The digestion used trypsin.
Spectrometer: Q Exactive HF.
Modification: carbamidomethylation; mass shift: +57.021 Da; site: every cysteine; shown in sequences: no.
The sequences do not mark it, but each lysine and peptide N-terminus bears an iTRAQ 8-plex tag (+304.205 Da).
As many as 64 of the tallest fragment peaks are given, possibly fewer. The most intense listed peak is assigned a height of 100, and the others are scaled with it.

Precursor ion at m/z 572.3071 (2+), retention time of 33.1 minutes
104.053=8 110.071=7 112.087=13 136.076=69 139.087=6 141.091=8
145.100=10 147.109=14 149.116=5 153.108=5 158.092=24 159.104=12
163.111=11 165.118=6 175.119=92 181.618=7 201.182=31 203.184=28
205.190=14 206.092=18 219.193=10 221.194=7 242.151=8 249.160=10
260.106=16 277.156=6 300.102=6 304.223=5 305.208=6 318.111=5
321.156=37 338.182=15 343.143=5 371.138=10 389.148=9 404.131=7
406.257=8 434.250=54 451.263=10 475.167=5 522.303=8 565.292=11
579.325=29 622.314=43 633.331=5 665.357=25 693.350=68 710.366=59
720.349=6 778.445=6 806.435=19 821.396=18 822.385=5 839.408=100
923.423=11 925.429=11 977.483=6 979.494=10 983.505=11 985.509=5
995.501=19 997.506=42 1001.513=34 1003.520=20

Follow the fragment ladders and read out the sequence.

Given a precursor m/z of 572.3071 and a charge of 2+, the neutral mass equals 1142.600 Da.

y ions read from the C-terminal end; the starting point is water plus a proton (19.018):
y1 175.119: +156.101 = R
y2 338.182: +163.063 = Y
y3 451.263: +113.081 = L/I
y4 522.303: +71.040 = A
y5 579.325: +57.022 = G
y6 710.366: +131.041 = M
The gap from the last y ion to the whole peptide (MH+) is 433.24, which corresponds to E with the terminal +304.21

With a proton (1.007) as the starting point, the b ladder from the N-terminus reads:
b1 434.250: +433.243 = E with the terminal +304.21
b2 565.292: +131.042 = M
b3 622.314: +57.022 = G
b4 693.350: +71.036 = A
b5 806.435: +113.085 = L/I
Mass difference, last b ion to MH+ minus H2O: 319.16 = a mass that would fit R + Y

Match = EMGALYR, mass (calc.) = 1142.606 Da. Note that the steps do not separate L from I.

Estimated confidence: 0.99
Assignments: 104.053: immonium M, 112.087: immonium R-NH3, 136.076: immonium Y, 158.092: y1-NH3, 175.119: y1, 242.151: int(GAL), 249.160: int(LY-CO), 260.106: int(MGA), 277.156: int(LY), 321.156: y2-NH3, 338.182: y2, 406.257: a1, 434.250: b1, 451.263: y3, 522.303: y4, 565.292: b2, 579.325: y5, 622.314: b3, 665.357: a4, 693.350: b4, 710.366: y6, 778.445: a5, 806.435: b5